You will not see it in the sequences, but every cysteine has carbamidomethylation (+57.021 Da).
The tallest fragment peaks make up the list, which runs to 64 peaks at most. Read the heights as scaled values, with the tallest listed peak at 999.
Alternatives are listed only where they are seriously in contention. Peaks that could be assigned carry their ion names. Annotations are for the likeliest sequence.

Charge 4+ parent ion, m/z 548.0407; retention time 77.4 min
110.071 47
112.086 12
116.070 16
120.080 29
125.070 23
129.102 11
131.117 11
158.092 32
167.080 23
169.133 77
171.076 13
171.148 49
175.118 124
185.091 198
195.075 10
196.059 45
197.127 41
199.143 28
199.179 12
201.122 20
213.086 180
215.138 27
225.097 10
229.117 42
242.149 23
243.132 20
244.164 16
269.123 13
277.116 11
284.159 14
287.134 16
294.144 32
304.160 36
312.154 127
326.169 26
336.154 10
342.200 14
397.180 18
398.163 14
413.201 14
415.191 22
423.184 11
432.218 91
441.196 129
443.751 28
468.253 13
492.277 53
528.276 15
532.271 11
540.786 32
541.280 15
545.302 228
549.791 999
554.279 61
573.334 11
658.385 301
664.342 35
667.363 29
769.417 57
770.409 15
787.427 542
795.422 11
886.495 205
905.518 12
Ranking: unidentified
Measured neutral mass: 2188.134 Da

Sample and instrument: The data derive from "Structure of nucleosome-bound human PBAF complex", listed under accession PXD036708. Taxonomy: Homo sapiens. Recorded for this sample: strain: Expi293F; material: purified recombinant PBAF complex bound to acetylated nucleosome; treatment: DSS cross-linking with ADP-BeF3. Proteins were proteolysed with trypsin. Instrument: Q Exactive (fragmentation by HCD).